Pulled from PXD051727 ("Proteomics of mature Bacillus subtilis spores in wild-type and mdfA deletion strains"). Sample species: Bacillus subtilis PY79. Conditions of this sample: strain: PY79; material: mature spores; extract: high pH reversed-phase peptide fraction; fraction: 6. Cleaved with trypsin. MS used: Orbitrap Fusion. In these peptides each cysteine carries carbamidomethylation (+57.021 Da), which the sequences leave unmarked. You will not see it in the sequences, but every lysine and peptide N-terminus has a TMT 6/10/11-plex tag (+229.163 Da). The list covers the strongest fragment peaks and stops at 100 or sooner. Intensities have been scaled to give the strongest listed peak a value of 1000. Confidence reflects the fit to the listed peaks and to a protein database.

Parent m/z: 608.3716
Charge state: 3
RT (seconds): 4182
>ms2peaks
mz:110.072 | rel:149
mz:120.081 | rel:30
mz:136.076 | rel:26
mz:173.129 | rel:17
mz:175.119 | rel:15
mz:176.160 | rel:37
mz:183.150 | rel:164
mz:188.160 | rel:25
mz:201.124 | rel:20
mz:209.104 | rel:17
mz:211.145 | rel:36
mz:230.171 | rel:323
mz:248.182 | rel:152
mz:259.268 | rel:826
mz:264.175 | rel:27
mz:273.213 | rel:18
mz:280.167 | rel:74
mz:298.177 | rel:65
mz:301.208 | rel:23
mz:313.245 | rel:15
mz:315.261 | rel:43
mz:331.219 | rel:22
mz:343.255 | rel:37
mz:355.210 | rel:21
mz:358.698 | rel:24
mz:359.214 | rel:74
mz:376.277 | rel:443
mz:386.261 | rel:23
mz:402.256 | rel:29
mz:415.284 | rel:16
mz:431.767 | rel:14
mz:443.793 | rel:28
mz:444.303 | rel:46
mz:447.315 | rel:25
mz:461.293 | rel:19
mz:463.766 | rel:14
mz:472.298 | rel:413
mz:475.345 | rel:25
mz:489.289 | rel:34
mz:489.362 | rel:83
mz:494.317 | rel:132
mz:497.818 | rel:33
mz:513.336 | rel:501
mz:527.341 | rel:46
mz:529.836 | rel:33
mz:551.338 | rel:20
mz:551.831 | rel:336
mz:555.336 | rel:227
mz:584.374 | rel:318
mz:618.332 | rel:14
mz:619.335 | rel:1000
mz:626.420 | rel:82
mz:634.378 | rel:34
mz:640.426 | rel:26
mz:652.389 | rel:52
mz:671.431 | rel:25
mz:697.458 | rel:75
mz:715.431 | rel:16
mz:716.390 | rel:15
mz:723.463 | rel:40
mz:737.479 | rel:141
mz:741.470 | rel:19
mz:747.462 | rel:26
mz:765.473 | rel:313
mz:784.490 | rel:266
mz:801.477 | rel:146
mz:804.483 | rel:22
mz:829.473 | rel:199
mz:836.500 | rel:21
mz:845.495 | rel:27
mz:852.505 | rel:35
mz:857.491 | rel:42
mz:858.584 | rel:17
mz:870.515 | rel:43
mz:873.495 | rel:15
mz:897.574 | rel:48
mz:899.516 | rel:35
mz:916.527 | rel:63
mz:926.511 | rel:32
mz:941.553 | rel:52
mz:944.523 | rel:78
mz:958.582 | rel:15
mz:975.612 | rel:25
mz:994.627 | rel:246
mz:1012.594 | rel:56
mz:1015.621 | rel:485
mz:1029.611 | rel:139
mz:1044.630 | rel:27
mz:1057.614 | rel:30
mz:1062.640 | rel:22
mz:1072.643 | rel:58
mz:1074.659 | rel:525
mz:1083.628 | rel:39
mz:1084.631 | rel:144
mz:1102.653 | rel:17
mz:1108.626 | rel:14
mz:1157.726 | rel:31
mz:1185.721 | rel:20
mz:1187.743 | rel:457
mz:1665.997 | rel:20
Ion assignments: 376.277: y1, 513.336: y2, 584.374: y3, 697.458: y4, 784.490: y5, 897.574: y6, 994.627: y7, 497.818: y7(2+), 359.214: b1, 472.298: b2, 619.335: b3, 716.390: b4, 829.473: b5, 1187.743: y9-17, 555.336: b3-64, 652.389: b4-64, 765.473: b5-64, 975.612: b7-64, 1062.640: b8-64, 1108.626: b8-18, 331.219: a1, 444.303: a2, 801.477: a5, 173.129: int. IS-28, 183.150: int. PL-28, 201.124: int. IS, 209.104: int. AH, 211.145: int. PL, 280.167: int. PIS-18, 298.177: int. PIS, 110.072: H immonium, 230.171: tag ion
Candidate sequences: {"ELM(ox)PLPISLAHK": "high"}
Calculated mass: 1822.0792 Da
Intensity explained: 55%
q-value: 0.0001
Protein's organism: Bacillus subtilis
Precursor neutral mass: 1822.093 Da